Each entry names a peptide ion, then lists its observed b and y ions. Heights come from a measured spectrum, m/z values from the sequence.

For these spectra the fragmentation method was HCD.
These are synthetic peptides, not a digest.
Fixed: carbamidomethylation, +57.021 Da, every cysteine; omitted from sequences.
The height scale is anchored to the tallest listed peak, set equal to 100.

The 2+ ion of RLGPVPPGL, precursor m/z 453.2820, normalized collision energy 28
132.102(3) (y1)
189.123(1) (y2)
212.637(1) (b4^2+)
262.171(1) (b5^2+)
270.192(1) (b2)
286.176(15) (y3)
310.698(4) (b6^2+)
327.214(2) (b3)
359.224(1) (b7^2+)
383.229(70) (y4)
387.735(1) (b8^2+)
424.267(1) (b4)
523.335(100) (b5)
620.388(4) (b6)
774.462(7) (b8)

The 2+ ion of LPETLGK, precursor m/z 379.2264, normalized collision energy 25
147.113(1) (y1)
204.134(3) (y2)
211.144(3) (b2)
317.218(2) (y3)
322.684(100) (y6^2+)
340.187(1) (b3)
418.266(6) (y4)
441.234(2) (b4)
547.309(14) (y5)
611.340(1) (b6)
644.361(51) (y6)

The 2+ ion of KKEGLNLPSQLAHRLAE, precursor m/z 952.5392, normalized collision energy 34
148.060(15) (y1)
257.197(78) (b2)
386.240(35) (b3)
443.261(12) (b4)
488.283(56) (y4)
556.345(58) (b5)
561.307(26) (y10^2+)
625.342(100) (y5)
670.388(50) (b6)
696.379(81) (y6)
783.472(57) (b7)
786.952(11) (b14^2+)
809.463(51) (y7)
888.492(27) (y16^2+)
937.521(26) (y8)

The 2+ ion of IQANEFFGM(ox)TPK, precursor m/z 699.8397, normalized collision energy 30
147.113(4) (y1)
242.150(97) (b2)
244.166(25) (y2)
313.187(27) (b3)
345.213(16) (y3)
427.230(3) (b4)
492.249(4) (y4)
549.270(38) (y5)
643.298(1) (y11^2+)
696.339(50) (y6)
843.407(45) (y7)
972.450(21) (y8)
1086.492(38) (y9)
1157.530(100) (y10)
1285.588(4) (y11)

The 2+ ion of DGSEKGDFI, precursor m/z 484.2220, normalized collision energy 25
132.102(73) (y1)
173.056(17) (b2)
260.088(6) (b3)
279.170(17) (y2)
345.140(2) (b7^2+)
389.130(3) (b4)
398.198(4) (y7^2+)
418.675(2) (b8^2+)
517.225(4) (b5)
574.247(3) (b6)
579.314(8) (y5)
689.274(46) (b7)
708.356(17) (y6)
795.388(24) (y7)
836.342(100) (b8)
852.410(3) (y8)

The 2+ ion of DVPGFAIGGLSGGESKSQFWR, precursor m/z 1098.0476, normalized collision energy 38
175.119(27) (y1)
215.103(7) (b2)
312.155(2) (b3)
361.198(15) (y2)
369.177(8) (b4)
508.267(16) (y3)
516.245(9) (b5)
587.282(6) (b6)
591.289(3) (y10^2+)
634.805(12) (y11^2+)
636.325(11) (y4)
691.347(1) (y12^2+)
719.857(6) (y13^2+)
723.357(35) (y5)
748.368(20) (y14^2+)
804.910(10) (y15^2+)
840.429(8) (y16^2+)
851.452(13) (y6)
913.963(2) (y17^2+)
938.484(48) (y7)
942.474(2) (y18^2+)
991.000(24) (y19^2+)
1067.527(12) (y8)
1124.548(18) (y9)
1181.570(48) (y10)
1268.602(74) (y11)
1381.686(16) (y12)
1438.707(30) (y13)
1495.729(100) (y14)
1608.813(23) (y15)
1679.850(7) (y16)

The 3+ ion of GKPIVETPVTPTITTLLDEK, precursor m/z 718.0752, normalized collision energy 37
147.113(37) (y1)
186.124(35) (b2)
276.155(39) (y2)
283.176(10) (b3)
391.182(41) (y3)
504.266(41) (y4)
565.819(14) (y10^2+)
617.350(31) (y5)
624.372(9) (b6)
718.398(100) (y6)
725.419(54) (b7)
819.446(90) (y7)
829.448(10) (y15^2+)
921.540(20) (b9)
932.530(36) (y8)
1022.588(15) (b10)
1033.578(39) (y9)
1130.630(68) (y10)
1231.678(12) (y11)
1427.799(9) (y13)

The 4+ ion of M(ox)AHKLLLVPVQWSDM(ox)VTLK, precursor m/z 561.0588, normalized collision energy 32
147.113(35) (y1)
260.197(14) (y2)
355.705(9) (b6^2+)
361.245(21) (y3)
412.247(10) (b7^2+)
460.313(10) (y4)
461.781(100) (b8^2+)
484.234(7) (b4)
510.307(90) (b9^2+)
559.841(38) (b10^2+)
597.318(13) (b5)
607.348(17) (y5)
623.871(21) (b11^2+)
710.402(16) (b6)
722.375(40) (y6)
809.407(72) (y7)
823.486(21) (b7)
922.554(75) (b8)
995.487(76) (y8)

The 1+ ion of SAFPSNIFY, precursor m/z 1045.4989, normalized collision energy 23
306.145(2) (b3)
329.150(1) (y2)
403.198(2) (b4)
490.230(2) (b5)
556.277(2) (y4)
604.273(13) (b6)
717.357(100) (b7)
740.361(97) (y6)
864.425(33) (b8)
887.430(30) (y7)

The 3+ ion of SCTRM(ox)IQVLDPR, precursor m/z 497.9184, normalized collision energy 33
175.119(8) (y1)
248.070(5) (b2)
253.113(1) (b4^2+)
272.172(100) (y2)
326.631(5) (b5^2+)
349.118(1) (b3)
383.173(3) (b6^2+)
387.199(1) (y3)
420.751(1) (y7^2+)
447.202(5) (b7^2+)
496.736(1) (b8^2+)
500.283(4) (y4)
505.219(2) (b4)
599.351(8) (y5)
622.843(1) (y10^2+)
652.254(5) (b5)
702.858(1) (y11^2+)
727.410(3) (y6)
765.338(7) (b6)
840.494(1) (y7)
893.397(6) (b7)
992.465(1) (b8)

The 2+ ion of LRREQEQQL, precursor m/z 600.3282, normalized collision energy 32
132.102(2) (y1)
260.160(3) (y2)
270.192(1) (b2)
278.172(1) (b4^2+)
342.201(2) (b5^2+)
388.219(1) (y3)
406.722(15) (b6^2+)
426.294(5) (b3)
470.752(13) (b7^2+)
517.262(1) (y4)
534.781(10) (b8^2+)
543.786(100) (y8^2+)
555.336(1) (b4)
645.320(1) (y5)
683.395(1) (b5)
812.437(2) (b6)
930.464(3) (y7)
940.496(1) (b7)

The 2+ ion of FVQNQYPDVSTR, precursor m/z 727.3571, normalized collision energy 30
175.119(13) (y1)
247.144(11) (b2)
276.167(3) (y2)
363.199(16) (y3)
375.203(13) (b3)
462.267(14) (y4)
489.246(7) (b4)
577.294(7) (y5)
604.289(11) (y10^2+)
617.304(9) (b5)
674.347(100) (y6)
780.367(6) (b6)
837.410(45) (y7)
965.469(17) (y8)
1079.512(31) (y9)
1207.570(12) (y10)

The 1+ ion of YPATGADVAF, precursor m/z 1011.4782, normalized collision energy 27
261.123(15) (b2)
332.160(11) (b3)
433.208(23) (b4)
490.230(11) (b5)
561.267(26) (b6)
676.294(100) (b7)
680.325(16) (y7)
775.362(77) (b8)
846.399(52) (b9)
848.415(24) (y9)

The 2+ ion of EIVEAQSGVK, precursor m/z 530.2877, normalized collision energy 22
147.113(13) (y1)
243.134(61) (b2)
246.181(2) (y2)
259.650(1) (y5^2+)
295.169(1) (y6^2+)
303.203(7) (y3)
342.202(12) (b3)
359.690(7) (y7^2+)
390.235(21) (y4)
409.224(100) (y8^2+)
465.766(3) (y9^2+)
471.245(4) (b4)
518.293(29) (y5)
542.282(2) (b5)
589.330(66) (y6)
670.341(1) (b6)
718.373(80) (y7)
757.373(1) (b7)
814.394(1) (b8)
817.441(64) (y8)
913.463(1) (b9)
930.525(1) (y9)